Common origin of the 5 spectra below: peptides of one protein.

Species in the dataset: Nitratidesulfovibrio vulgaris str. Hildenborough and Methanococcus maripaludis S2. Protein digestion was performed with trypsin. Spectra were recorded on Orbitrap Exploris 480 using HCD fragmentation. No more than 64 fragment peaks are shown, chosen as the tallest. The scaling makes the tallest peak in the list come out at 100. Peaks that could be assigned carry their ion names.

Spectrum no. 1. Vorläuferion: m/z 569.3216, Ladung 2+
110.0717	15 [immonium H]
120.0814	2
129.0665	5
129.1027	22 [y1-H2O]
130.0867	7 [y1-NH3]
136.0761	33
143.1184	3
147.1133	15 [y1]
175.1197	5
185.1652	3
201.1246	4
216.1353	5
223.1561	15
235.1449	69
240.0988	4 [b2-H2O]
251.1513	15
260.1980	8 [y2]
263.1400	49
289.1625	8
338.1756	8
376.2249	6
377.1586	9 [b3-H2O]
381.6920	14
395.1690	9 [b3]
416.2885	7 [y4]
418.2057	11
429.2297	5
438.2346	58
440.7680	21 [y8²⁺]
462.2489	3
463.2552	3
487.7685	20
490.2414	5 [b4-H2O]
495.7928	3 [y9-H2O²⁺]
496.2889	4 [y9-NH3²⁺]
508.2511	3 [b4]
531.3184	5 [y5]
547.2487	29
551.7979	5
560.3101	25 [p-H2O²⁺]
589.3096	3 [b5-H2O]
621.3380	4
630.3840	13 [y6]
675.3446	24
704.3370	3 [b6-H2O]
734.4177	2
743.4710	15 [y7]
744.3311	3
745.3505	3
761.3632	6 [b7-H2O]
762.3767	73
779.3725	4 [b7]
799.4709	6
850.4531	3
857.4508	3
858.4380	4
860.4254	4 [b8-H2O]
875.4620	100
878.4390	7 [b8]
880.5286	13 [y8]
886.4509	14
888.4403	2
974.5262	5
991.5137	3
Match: EQHLVDGVLK
Match probability: 0.99

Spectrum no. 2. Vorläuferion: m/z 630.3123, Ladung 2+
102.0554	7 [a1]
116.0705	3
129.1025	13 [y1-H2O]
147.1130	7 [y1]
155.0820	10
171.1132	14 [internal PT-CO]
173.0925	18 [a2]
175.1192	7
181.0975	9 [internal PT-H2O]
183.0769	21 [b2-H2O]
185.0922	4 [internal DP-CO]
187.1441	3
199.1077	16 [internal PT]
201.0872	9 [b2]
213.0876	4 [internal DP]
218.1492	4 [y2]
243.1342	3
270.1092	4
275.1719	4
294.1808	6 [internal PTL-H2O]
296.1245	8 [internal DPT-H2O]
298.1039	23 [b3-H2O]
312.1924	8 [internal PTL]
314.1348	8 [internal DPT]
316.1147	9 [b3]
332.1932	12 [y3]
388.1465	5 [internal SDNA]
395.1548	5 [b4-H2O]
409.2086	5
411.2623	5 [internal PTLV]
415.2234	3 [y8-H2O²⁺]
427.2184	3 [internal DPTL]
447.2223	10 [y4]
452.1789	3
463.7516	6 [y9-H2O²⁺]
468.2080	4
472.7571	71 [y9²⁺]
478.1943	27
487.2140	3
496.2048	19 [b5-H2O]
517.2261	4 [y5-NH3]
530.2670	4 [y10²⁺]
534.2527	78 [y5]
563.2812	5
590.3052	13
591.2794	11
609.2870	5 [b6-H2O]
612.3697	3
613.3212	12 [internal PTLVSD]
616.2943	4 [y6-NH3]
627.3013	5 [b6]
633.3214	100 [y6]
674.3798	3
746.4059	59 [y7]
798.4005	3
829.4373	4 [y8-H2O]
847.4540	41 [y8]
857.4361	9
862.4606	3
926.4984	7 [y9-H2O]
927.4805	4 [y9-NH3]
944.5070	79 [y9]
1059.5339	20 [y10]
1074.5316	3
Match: EADPTLVSDNAK
Match probability: 0.99

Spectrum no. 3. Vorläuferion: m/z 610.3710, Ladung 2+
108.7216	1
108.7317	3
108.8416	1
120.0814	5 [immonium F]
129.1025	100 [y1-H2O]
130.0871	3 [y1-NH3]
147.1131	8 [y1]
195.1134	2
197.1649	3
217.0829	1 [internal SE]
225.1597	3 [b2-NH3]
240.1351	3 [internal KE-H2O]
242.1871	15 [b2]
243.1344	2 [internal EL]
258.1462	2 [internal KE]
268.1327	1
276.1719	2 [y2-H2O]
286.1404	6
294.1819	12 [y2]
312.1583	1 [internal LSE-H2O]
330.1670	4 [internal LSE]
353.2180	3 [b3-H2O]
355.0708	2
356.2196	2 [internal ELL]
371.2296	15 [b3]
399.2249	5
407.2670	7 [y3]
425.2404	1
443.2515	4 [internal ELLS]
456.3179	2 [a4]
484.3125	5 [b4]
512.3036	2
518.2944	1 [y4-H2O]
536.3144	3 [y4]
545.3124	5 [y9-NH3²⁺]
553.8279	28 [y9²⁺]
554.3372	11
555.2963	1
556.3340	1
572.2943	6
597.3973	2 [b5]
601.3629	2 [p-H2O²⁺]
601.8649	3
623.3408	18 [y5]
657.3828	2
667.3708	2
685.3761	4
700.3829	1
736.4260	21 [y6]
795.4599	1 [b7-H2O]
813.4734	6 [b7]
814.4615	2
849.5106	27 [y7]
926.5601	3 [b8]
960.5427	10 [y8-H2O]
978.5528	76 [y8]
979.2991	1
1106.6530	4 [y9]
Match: LKELLSEIFK
Match probability: 0.99

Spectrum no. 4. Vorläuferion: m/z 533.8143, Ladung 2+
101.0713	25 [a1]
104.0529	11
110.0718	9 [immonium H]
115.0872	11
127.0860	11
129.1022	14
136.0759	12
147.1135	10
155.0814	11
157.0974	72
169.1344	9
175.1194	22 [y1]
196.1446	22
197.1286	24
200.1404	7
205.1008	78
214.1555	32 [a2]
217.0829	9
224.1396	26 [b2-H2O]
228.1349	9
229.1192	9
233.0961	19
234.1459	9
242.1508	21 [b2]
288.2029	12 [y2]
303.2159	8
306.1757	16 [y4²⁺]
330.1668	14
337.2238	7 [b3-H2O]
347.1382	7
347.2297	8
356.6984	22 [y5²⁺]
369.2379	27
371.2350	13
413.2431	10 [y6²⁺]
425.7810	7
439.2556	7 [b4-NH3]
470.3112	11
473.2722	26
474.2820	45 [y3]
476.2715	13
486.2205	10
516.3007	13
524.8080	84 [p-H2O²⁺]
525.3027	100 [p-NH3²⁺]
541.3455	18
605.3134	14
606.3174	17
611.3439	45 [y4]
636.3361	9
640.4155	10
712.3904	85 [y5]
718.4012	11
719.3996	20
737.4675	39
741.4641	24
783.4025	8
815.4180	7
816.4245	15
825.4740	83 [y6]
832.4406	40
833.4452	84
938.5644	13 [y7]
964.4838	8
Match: QLITHWIR
Match probability: 0.99
Probably mixed in: TMNLEELSK, charge 2, m/z 532.77; its peaks: y1 147.1135, b2 233.0961, y2 234.1459, b3 347.1382, y3 347.2297, y4 476.2715, y5 605.3134, y6 718.4012, y7 832.4406

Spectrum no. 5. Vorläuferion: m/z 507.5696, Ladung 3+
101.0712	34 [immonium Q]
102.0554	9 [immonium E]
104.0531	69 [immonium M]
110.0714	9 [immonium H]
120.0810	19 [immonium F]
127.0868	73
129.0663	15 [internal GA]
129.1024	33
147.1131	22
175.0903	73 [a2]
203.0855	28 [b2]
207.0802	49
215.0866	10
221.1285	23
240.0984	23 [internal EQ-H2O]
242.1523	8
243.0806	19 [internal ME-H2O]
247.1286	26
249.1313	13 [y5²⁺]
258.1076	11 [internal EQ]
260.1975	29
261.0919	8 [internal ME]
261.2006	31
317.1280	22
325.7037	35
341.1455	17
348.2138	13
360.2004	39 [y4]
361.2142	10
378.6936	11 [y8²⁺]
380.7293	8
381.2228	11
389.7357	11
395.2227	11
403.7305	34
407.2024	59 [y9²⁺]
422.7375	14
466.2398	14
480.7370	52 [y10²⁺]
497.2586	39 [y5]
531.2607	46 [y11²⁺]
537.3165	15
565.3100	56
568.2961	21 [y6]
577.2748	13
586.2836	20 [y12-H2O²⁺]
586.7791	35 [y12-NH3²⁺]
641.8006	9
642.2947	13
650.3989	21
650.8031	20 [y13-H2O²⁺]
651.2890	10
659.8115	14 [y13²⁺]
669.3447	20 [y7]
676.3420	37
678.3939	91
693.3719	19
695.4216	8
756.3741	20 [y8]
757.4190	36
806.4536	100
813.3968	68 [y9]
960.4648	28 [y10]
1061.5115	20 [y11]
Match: AMEQTFGSTAHGAGR
Match probability: 0.99

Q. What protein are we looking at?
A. tRNA-splicing ligase RtcB (rtcB, Q6LXF9, Methanococcus maripaludis).

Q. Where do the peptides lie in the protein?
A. LKELLSEIFK (116-125), EADPTLVSDNAK (177-188), QLITHWIR (297-304), EQHLVDGVLK (334-343), AMEQTFGSTAHGAGR (393-407).

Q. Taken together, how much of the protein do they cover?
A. Residues covered: 55; residues in the protein: 480; coverage: 11%.